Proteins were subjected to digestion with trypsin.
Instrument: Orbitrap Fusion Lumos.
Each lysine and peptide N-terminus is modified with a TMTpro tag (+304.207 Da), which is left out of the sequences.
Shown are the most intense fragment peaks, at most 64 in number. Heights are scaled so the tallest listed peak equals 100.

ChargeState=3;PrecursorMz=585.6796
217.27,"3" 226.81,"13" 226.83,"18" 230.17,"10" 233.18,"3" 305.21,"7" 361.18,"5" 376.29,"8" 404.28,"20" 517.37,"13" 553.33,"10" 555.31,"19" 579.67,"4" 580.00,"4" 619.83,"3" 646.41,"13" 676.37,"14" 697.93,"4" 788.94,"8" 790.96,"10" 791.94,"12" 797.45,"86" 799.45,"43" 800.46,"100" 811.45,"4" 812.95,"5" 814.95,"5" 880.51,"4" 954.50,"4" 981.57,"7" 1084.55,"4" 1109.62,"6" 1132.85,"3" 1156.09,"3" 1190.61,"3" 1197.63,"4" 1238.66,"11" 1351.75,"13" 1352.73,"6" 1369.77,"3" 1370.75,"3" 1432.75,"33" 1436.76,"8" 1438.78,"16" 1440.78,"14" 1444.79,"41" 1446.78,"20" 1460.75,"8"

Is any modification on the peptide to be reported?
No, none.

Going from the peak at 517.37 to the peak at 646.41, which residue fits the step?
The residue matching the gap of 129.04 is glutamate (E), residue mass 129.04.

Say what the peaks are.
361.18: y3+; 880.51: y5+; 981.57: y6+; 1109.62: y7+; 555.31: y7++; 1238.66: y8+; 619.83: y8++; 1351.75: y9+; 676.37: y9++; 404.28: b1+; 517.37: b2+; 646.41: b3+; 697.93: b7++; 790.96: b9++; 376.29: a1+; 579.67: prec-H2O+++; 580.00: prec-NH3+++; 305.21: tag ion

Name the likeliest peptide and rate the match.
VIEQTSKGER
Confidence in the match: 0.99

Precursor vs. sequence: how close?
The m/z calculates to 585.6801, so the error is -0.8 ppm.